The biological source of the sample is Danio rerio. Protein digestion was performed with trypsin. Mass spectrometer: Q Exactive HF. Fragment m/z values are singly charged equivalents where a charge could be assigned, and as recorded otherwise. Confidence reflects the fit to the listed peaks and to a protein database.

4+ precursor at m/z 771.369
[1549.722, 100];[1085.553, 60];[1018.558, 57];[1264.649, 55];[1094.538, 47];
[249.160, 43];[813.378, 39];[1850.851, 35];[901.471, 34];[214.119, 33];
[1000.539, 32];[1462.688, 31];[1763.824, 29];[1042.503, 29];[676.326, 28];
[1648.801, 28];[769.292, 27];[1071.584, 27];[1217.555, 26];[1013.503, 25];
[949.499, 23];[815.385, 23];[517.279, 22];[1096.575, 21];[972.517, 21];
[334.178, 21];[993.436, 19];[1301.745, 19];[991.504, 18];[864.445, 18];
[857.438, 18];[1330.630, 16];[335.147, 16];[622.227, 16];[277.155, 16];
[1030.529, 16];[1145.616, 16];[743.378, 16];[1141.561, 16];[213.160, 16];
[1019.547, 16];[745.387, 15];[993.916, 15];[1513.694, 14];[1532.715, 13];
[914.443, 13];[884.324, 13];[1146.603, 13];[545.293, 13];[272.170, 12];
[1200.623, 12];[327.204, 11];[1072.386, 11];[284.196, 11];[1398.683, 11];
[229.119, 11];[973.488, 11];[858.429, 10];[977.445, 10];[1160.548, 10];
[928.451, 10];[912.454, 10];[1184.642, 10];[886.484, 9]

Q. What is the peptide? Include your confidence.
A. TKLDSPTNLDFSDVSTNSFTVHWM(ox)APR (98%)

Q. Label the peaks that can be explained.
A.
272.170,y2
545.293,b5
676.326,y5
813.378,y6
857.438,b8
912.454,y7
949.499,y8-CH4SO
1013.503,y8
1085.553,b10
1096.575,y9-CH4SO
1160.548,y9
1462.688,y12
1532.715,y13-NH3
1549.722,y13
1648.801,y14
1763.824,y15
1850.851,y16

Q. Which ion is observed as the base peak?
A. At m/z 1549.722: y13, corresponding to the last 13 residues (STNSFTVHWMAPR), charge 1+.